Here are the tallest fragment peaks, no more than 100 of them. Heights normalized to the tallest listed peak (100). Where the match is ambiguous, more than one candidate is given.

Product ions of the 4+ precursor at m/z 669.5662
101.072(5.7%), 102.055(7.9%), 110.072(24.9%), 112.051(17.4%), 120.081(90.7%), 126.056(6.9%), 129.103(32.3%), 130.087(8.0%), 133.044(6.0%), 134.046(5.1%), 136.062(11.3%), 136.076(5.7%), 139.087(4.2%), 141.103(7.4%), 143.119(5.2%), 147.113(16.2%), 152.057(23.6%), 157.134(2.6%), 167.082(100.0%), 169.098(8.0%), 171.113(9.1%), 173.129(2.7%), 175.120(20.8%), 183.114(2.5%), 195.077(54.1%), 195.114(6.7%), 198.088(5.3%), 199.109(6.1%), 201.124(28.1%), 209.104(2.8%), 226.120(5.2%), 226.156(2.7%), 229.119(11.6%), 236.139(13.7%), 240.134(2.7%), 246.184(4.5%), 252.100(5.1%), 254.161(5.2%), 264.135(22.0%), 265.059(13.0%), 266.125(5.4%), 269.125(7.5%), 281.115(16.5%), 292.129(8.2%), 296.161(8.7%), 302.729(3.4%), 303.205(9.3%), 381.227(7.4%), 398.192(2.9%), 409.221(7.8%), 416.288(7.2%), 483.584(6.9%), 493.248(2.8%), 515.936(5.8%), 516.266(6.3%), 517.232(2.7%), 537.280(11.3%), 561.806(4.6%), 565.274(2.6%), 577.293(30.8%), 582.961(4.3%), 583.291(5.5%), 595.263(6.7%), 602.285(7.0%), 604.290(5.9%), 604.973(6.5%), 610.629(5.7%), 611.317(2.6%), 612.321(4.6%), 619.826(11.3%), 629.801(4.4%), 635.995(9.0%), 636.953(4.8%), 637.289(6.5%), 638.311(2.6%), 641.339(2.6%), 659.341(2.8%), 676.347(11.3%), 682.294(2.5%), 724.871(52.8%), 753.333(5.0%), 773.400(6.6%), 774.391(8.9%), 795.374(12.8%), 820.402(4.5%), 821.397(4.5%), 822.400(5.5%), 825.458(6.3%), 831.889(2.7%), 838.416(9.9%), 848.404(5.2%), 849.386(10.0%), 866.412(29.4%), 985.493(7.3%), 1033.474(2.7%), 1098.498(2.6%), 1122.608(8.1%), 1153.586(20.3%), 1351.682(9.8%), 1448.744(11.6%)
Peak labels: 147.113 y1+ +K | 246.184 y2+ +V | 303.205 y3+ +G | 416.288 y4+ +L | 825.458 y8+ | 985.493 y9+ +C[Carbamidomethyl] | 493.248 y9++ | 1153.586 y11+ +PA | 577.293 y11++ | 1351.682 y13+ +PT | 676.347 y13++ | 1448.744 y14+ +P | 724.871 y14++ | 483.584 y14+++ | 773.400 y15++ +P | 515.936 y15+++ | 201.124 b2+ +LS | 409.221 b4+ +AH | 537.280 b5+ +Q | 795.374 b8+ +SNG | 398.192 b8++ | 866.412 b9+ +A | 129.103 y1-H2O+ | 130.087 y1-NH3+ | 183.114 b2-H2O+ | 848.404 b9-H2O+ | 849.386 b9-NH3+ | 565.274 b12-H3PO4++ | 753.333 b15-NH3++ | 173.129 a2+ | 381.227 a4+ | 838.416 a9+ | 226.120 int(GAP) | 296.161 int(PPT) | 101.072 immonium Q | 110.072 immonium H | 133.044 immonium C(cam) | 516.266 y15+++ isotope
Putative IDs:
- LSAHQSNGAPS[Phospho]PPPTPAC[Carbamidomethyl]SGHQLGVK	99%
Calculated mass: 2674.2323 Da
Precursor mass error: +1.3 ppm
Intensity explained: 40%
Backbone bonds with an ion: 15 of 25
Residues the ladder does not order: L1-S2, A3-H4, S6-G8, P10-S11, P14-T15, P16-A17, S19-Q22

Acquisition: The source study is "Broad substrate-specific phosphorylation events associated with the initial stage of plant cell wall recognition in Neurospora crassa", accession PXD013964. Sample origin: Neurospora crassa. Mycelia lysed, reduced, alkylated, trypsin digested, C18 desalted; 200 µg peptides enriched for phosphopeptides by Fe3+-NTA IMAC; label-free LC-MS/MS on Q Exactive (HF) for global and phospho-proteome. Conditions of this sample: strain: FGSC 2489; genotype: wild type; medium: Vogel's salts, pre-grown on 2% sucrose; treatment: D-galacturonic acid + L-rhamnose; dose: 1 mM each; time: 2 minute; extract: IMAC phosphopeptide enrichment.